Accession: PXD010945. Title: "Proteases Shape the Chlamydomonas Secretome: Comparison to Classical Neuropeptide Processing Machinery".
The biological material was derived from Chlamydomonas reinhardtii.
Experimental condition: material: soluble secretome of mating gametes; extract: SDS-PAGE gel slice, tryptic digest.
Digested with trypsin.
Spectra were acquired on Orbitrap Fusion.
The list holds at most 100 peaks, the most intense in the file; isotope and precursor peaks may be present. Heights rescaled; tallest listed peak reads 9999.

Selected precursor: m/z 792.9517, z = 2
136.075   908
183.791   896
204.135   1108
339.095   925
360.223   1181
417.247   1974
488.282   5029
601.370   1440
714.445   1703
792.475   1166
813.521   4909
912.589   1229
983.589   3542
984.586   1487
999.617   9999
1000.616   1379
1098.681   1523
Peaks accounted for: y2 (204.14), y4 (360.22), y5 (417.25), y6 (488.28), y7 (601.37), y8 (714.45), y9 (813.52), y10 (912.59), y11 (999.62), y11+i (1000.62), y12 (1098.68)
What it could be: {"LDNGSVSVVLLAGGVGK": "confident, 99%"}
Mods: none; Calculated monoisotopic mass: 1583.8883 Da; Backbone bonds with an ion: 10 of 16; Source protein: 2-C-methyl-D-erythritol 4-phosphate cytidylyltransferase, chloroplastic (CHLRE_16g679669v5, A8JAC5); Residues: 80-96; Protein's organism: Chlamydomonas reinhardtii; Observed mass: 1583.889 Da